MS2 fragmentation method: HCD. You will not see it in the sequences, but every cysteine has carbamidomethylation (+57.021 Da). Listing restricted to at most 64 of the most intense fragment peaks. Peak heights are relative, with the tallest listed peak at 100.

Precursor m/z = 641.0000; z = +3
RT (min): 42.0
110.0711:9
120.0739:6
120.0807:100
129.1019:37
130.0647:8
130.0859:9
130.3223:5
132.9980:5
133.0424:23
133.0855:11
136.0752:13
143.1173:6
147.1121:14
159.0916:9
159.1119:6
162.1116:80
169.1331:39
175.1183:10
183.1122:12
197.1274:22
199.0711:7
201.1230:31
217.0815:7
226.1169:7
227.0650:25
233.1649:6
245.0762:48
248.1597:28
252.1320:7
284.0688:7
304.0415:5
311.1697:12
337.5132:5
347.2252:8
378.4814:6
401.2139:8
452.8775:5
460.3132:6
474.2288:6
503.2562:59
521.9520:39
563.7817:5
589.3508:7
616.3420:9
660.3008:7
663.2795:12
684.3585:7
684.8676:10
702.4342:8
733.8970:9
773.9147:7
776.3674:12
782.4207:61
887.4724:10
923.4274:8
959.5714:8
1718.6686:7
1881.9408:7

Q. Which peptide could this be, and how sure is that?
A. EDIPVNYMKELELVTK
ID confidence: fairly high, 90%

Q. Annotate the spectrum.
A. y1-H2O (129.10), y1-NH3 (130.09), Imm-Y (136.08), y1 (147.11), a2 (217.08), b2-H2O (227.07), b2 (245.08), y2 (248.16), internal PVN (311.17), y3 (347.23), y4 (460.31), internal PVNY (474.23), y13+++ (521.95), y5 (589.35), y11++ (684.36), y6 (702.43), y12++ (733.90), y13-NH3++ (773.91), y13++ (782.42), y15-H2O++ (887.47), y8 (959.57)